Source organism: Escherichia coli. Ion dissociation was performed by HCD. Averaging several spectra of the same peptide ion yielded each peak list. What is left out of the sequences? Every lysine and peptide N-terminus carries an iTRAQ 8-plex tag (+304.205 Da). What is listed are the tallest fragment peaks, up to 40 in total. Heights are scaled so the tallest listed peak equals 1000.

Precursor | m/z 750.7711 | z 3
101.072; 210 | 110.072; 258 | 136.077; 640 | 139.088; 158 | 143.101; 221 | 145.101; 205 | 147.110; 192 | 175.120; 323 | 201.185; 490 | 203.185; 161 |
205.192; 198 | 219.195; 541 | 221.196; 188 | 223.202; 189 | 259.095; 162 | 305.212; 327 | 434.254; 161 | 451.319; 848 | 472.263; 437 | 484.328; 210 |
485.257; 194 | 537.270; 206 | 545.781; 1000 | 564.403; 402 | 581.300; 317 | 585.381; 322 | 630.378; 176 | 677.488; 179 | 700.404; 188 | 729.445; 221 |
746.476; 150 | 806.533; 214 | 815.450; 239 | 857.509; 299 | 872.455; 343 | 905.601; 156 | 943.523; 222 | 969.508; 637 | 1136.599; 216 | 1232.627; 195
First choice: PLDANQM[+15.9949]AALVELLK, probability 0.99
Chemical formula: C86[13C]14H172N24[15N]2O29S
Share of listed intensity explained: 28%
Bond coverage: 9 of 14
Protein match: Aconitate hydratase B (acnB, P36683)
Location: 21-35
Marked peaks: [(101.072, "imm Q"), (305.212, "whole tag"), (451.319, "y1"), (564.403, "y2"), (630.378, "b3"), (677.488, "y3"), (729.445, "precursor-CH4SO³⁺"), (806.533, "y4"), (815.450, "b5"), (905.601, "y5"), (943.523, "b6"), (1232.627, "b9")]